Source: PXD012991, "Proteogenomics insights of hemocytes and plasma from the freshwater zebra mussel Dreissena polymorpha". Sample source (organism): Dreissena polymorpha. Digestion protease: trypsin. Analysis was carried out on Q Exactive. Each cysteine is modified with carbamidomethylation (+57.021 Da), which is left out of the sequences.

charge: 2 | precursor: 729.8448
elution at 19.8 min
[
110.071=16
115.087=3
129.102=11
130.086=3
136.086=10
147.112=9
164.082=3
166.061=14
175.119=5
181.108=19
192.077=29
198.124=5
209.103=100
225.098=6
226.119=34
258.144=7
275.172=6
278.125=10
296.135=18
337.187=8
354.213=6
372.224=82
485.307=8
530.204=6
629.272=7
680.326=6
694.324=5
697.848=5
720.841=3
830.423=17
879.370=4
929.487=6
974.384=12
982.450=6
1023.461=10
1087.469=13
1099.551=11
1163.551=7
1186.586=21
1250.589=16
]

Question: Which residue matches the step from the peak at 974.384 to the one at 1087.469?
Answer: That is a gap of 113.085, so it matches leucine or isoleucine (L/I) (residue mass 113.084).

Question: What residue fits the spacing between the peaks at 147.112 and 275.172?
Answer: The peaks are 128.060 apart, matching glutamine (Q) with residue mass 128.059.

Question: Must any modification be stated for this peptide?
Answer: Yes, record oxidation on M5.

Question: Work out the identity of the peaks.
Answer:
  147.112 y1
  275.172 y2
  372.224 y3
  485.307 y4
  830.423 y7
  929.487 y8
  1163.551 y10
  1250.589 y11
  694.324 y12++
  209.103 b2
  296.135 b3
  530.204 b5
  629.272 b6
  974.384 b9
  1087.469 b10
  129.102 y1-H2O
  130.086 y1-NH3
  258.144 y2-NH3
  354.213 y3-H2O
  1099.551 y10-CH4SO
  1186.586 y11-CH4SO
  278.125 b3-H2O
  1023.461 b10-CH4SO
  181.108 a2
  697.848 prec-CH4SO++
  720.841 prec-H2O++
  198.124 int(PQ-CO)
  225.098 int(HS)
  226.119 int(PQ)
  110.071 Imm-H

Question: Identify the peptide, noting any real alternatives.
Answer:
1) AHSSM(ox)VGCQLPQK	very strong, 99%

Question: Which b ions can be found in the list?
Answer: b2, b3, b5, b6, b9 and b10.

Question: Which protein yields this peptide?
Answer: Phosphoglycerate kinase (DPMN_103136, A0A9D4H9A4), residues 170 to 182.